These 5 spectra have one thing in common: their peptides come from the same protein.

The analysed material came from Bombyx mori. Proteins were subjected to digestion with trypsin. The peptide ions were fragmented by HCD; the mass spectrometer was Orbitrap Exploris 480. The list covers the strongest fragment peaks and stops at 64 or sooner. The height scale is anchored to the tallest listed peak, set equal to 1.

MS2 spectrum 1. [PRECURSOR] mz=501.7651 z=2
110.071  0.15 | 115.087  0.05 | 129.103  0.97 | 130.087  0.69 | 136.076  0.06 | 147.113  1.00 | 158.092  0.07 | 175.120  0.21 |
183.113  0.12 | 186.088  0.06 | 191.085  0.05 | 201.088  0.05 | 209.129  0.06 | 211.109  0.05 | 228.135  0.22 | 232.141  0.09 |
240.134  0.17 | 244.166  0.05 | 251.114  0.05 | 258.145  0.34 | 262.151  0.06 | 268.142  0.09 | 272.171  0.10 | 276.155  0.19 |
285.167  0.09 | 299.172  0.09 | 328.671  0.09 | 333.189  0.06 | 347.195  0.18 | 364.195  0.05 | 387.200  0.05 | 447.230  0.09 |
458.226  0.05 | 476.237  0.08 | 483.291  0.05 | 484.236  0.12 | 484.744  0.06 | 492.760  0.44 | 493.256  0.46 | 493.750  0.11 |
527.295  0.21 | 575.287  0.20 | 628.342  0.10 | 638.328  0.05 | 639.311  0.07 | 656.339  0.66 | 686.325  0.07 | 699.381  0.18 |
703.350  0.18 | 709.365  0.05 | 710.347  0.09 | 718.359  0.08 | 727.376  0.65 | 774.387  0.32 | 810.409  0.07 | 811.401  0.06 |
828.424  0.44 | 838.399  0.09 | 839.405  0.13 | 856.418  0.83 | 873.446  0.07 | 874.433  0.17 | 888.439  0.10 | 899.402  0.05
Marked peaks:
147.113	y_1
276.155	y_2
347.195	y_3
476.237	y_4
718.359	y_6
285.167	b_2
527.295	b_4
656.339	b_5
328.671	b_5^2
727.376	b_6
364.195	b_6^2
856.418	b_7
129.103	y_1-H2O
130.087	y_1-NH3
258.145	y_2-H2O
458.226	y_4-H2O
268.142	b_2-NH3
638.328	b_5-H2O
639.311	b_5-NH3
709.365	b_6-H2O
710.347	b_6-NH3
838.399	b_7-H2O
628.342	a_5
699.381	a_6
828.424	a_7
492.760	prec-H2O^2
493.256	prec-NH3^2
201.088	int(EA)
Top candidate: QRLEEAEK
P(correct): 0.99
Alternatives: none close

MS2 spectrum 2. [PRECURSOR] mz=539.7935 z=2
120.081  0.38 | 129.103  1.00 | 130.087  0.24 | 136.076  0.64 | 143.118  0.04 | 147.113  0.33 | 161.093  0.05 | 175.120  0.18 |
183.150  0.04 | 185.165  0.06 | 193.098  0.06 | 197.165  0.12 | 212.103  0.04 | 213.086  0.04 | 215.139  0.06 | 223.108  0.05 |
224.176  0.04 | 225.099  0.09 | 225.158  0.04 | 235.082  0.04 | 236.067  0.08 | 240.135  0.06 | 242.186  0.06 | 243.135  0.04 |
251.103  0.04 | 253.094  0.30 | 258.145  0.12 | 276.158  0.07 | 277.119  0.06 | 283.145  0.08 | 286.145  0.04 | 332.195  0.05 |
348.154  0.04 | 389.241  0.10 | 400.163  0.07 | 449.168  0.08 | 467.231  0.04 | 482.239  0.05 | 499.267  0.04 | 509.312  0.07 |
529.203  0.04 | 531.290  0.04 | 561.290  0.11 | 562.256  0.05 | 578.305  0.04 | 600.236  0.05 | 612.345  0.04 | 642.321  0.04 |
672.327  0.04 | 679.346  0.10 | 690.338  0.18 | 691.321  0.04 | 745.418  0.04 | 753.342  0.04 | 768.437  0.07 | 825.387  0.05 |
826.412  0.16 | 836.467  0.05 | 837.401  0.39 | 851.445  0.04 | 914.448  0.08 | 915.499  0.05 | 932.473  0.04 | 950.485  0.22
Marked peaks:
147.113	y_1
276.158	y_2
389.241	y_3
561.290	y_5
837.401	y_7
950.485	y_8
242.186	b_2
932.473	b_8
129.103	y_1-H2O
130.087	y_1-NH3
258.145	y_2-H2O
467.231	y_8-NH3^2
224.176	b_2-H2O
225.158	b_2-NH3
449.168	int(FEGD)
120.081	imm. F
Top candidate: KLFEGDLEK
P(correct): 0.99
Alternatives: none close
Likely interfering peptide: DHFEAFGQK (2+), giving b_2 253.094, y_3 332.195, b_3 400.163, b_4 529.203, y_6 679.346, y_7 826.412

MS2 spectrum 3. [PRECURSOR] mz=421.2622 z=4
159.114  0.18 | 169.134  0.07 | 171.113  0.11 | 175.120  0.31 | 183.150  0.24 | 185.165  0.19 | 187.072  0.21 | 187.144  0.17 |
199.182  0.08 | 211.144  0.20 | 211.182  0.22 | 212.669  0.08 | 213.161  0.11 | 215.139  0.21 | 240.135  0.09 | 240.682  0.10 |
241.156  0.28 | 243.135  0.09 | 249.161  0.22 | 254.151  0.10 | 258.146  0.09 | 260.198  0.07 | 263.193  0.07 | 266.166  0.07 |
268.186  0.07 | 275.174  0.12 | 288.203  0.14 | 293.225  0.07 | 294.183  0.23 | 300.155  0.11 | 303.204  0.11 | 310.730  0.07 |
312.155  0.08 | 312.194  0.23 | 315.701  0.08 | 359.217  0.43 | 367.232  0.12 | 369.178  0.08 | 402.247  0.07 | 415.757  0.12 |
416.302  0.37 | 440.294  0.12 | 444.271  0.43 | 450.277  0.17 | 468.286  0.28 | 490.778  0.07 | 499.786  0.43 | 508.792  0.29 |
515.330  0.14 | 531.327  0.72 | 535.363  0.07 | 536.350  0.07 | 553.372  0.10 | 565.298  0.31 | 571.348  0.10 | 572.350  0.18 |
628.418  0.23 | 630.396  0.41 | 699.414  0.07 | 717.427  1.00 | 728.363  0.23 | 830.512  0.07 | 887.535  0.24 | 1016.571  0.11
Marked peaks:
175.120	y_1
288.203	y_2
416.302	y_3
531.327	y_4
266.166	y_4^2
630.396	y_5
315.701	y_5^2
717.427	y_6
359.217	y_6^2
830.512	y_7
415.757	y_7^2
887.535	y_8
444.271	y_8^2
1016.571	y_9
508.792	y_9^2
553.372	b_5
699.414	y_6-H2O
499.786	y_9-H2O^2
535.363	b_5-H2O
536.350	b_5-NH3
268.186	b_5-H2O^2
171.113	int(GL)
183.150	int(PL-CO)
187.072	int(EG)
187.144	int(LT-CO)
211.144	int(PL)
215.139	int(LT)
240.135	int(GLS-H2O)
243.135	int(IE)
258.146	int(GLS)
294.183	int(PLT-H2O)
300.155	int(IEG)
312.194	int(PLT)
Top candidate: IKPLTIEGLSVDKLR
P(correct): 0.99
Alternatives: none close

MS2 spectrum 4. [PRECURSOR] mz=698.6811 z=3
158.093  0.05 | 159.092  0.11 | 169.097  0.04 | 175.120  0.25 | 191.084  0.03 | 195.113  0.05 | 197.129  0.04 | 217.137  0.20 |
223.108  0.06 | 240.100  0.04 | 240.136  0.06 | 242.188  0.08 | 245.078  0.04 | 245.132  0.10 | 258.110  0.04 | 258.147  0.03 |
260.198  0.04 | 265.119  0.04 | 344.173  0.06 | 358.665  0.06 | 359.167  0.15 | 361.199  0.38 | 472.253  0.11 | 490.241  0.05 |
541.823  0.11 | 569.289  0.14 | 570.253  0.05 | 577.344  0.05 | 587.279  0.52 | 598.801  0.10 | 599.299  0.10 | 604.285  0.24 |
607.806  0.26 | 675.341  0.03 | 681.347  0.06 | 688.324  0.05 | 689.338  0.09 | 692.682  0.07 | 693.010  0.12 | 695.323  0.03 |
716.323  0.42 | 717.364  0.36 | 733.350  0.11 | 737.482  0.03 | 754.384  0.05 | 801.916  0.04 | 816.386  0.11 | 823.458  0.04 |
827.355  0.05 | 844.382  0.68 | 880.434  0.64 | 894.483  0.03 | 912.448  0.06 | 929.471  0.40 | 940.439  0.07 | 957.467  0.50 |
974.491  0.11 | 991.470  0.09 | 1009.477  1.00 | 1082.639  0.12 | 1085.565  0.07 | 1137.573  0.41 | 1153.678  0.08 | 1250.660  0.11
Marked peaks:
175.120	y_1
361.199	y_2
490.241	y_3
604.285	y_4
717.364	y_5
880.434	y_6
1009.477	y_7
1137.573	y_8
569.289	y_8^2
1250.660	y_9
754.384	y_11^2
359.167	b_3
472.253	b_4
587.279	b_5
716.323	b_6
358.665	b_6^2
844.382	b_7
957.467	b_8
1085.565	b_9
607.806	b_10^2
689.338	b_11^2
158.093	y_1-NH3
344.173	y_2-NH3
991.470	y_7-H2O
681.347	y_10-NH3^2
570.253	b_5-NH3
827.355	b_7-NH3
940.439	b_8-NH3
598.801	b_10-H2O^2
599.299	b_10-NH3^2
688.324	a_6
816.386	a_7
929.471	a_8
692.682	prec-H2O^3
693.010	prec-NH3^3
240.100	int(EQ-H2O)
240.136	int(KE-H2O)
242.188	int(LK)
245.078	int(DE)
258.110	int(EQ)
258.147	int(KE)
159.092	imm. W
Top candidate: RSDLDEQLKEYINEWR
P(correct): 0.99
Alternatives: none close

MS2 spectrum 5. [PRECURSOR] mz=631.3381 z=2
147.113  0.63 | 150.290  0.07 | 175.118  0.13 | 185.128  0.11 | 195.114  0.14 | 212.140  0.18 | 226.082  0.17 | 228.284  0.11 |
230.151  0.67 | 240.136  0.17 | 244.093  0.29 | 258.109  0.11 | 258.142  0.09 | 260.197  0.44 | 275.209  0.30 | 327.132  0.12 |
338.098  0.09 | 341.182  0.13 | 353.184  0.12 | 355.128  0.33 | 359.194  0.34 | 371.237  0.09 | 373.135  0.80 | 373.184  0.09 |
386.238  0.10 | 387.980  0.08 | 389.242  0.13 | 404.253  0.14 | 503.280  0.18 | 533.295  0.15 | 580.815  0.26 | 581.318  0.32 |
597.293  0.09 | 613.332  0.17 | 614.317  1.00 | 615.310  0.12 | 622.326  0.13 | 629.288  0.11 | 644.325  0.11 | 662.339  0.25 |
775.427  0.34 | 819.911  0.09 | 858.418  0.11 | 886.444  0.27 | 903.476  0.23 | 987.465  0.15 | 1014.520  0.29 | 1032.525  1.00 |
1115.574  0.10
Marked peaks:
147.113	y_1
275.209	y_2
404.253	y_3
533.295	y_4
662.339	y_5
775.427	y_6
903.476	y_7
1032.525	y_8
580.815	y_9^2
230.151	b_2
359.194	b_3
858.418	b_7
987.465	b_8
1115.574	b_9
386.238	y_3-H2O
644.325	y_5-H2O
1014.520	y_8-H2O
212.140	b_2-H2O
341.182	b_3-H2O
622.326	prec-H2O^2
258.109	int(EQ)
581.318	y_9^2 M+1
Top candidate: TKEQLEEEKK
P(correct): 0.99
Alternatives: none close

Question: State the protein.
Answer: Troponin T (692913, A0A8R2C620).

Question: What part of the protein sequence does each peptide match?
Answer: RSDLDEQLKEYINEWR (49-64), QRLEEAEK (123-130), TKEQLEEEKK (170-179), IKPLTIEGLSVDKLR (186-200), KLFEGDLEK (284-292).

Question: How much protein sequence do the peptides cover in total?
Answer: They cover 15% of the protein, 58 of its 389 residues.